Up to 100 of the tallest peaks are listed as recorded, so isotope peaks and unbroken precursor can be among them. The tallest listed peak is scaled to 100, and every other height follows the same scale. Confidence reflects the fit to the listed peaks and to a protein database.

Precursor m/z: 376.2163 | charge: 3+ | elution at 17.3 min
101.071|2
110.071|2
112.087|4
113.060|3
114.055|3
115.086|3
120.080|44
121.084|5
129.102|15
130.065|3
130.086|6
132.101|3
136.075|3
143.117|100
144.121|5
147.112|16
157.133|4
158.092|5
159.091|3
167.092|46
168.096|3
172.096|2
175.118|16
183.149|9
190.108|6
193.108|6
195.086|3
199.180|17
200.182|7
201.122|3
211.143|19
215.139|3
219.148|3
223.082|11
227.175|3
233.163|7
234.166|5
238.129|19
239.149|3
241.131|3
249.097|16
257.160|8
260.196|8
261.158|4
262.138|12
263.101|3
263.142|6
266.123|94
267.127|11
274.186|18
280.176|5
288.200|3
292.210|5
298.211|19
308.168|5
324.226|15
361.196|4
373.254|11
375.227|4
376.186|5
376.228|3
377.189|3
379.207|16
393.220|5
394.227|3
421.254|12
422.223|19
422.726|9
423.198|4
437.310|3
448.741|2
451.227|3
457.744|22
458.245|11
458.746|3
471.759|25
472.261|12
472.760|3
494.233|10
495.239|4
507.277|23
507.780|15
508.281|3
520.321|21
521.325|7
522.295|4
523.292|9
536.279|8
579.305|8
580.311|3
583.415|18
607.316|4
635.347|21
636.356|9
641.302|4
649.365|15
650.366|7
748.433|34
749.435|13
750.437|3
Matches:
1) LAH(cam)IDFVRV (prob. 90%)
Modifications: carbamidomethylation on H3
Calculated mass: 1125.6295 Da
Mass error: -2.1 ppm
Intensity explained: 31%
Backbone bonds with an ion: 7 of 8
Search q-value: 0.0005
Order not fixed by the main ion series: R8-V9
Labelled peaks: {"110.071": "imm. H", "112.087": "imm. R-NH3", "120.080": "imm. F", "121.084": "imm. F isotope", "157.133": "a2", "190.108": "b3^2", "257.160": "y2-NH3", "274.186": "y2", "361.196": "b3-H2O", "373.254": "y3", "376.186": "int IDF", "379.207": "b3", "423.198": "int H(cam)ID", "471.759": "y7^2", "472.261": "y7^2 isotope", "472.760": "y7^2 2nd isotope", "494.233": "int AH(cam)ID", "495.239": "int AH(cam)ID isotope", "507.277": "y8^2", "507.780": "y8^2 isotope", "508.281": "y8^2 2nd isotope", "520.321": "y4", "521.325": "y4 isotope", "607.316": "b5", "635.347": "y5", "636.356": "y5 isotope", "748.433": "y6", "749.435": "y6 isotope", "750.437": "y6 2nd isotope"}

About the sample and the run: Proteins were digested with trypsin. Fragmentation: HCD; instrument: Q Exactive HF.